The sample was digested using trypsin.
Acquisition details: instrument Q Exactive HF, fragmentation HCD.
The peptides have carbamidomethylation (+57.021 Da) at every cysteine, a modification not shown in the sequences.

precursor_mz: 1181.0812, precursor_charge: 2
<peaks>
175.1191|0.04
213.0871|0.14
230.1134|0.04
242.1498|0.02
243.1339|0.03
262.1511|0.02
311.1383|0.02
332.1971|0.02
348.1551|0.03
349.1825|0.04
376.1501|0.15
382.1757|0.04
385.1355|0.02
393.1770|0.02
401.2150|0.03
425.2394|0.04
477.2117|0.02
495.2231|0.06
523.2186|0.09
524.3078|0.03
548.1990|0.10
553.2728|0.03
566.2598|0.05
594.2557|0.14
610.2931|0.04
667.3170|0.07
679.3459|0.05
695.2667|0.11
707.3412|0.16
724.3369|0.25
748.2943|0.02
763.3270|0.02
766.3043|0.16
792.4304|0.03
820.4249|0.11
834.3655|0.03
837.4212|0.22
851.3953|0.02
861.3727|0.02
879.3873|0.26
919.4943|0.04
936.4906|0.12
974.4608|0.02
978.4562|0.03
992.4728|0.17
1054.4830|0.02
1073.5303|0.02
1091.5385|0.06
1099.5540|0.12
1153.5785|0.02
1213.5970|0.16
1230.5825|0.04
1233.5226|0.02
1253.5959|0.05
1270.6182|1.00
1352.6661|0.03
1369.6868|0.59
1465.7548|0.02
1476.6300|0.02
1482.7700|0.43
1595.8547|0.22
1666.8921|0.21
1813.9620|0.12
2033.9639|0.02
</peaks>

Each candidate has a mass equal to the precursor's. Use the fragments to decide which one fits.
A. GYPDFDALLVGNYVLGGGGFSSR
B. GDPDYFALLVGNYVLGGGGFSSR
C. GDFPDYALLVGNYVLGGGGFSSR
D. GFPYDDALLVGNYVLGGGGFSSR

B; GDPDYFALLVGNYVLGGGGFSSR. Matched b and y ion counts: 21 for A, 24 for B, 21 for C and 21 for D.

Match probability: 0.99
Labelled peaks:
ion	m/z
y1	175.12
int DP	213.09
y2	262.15
int YF	311.14
int FAL	332.20
y3	349.18
int PDY	376.15
int YFA	382.18
b4	385.14
int PDYF	523.22
b5	548.20
y5	553.27
int PDYFA	594.26
y6	610.29
y7	667.32
b6	695.27
int PDYFAL	707.34
y8	724.34
b7-H2O	748.29
b7	766.30
y9	837.42
a8	851.40
b8-H2O	861.37
b8	879.39
y10	936.49
b9-H2O	974.46
b9	992.47
b10-H2O	1073.53
b10	1091.54
y11	1099.55
y12	1213.60
y13-NH3	1253.60
y13	1270.62
y14-NH3	1352.67
y14	1369.69
y15-NH3	1465.75
y15	1482.77
y16	1595.85
y17	1666.89
y18	1813.96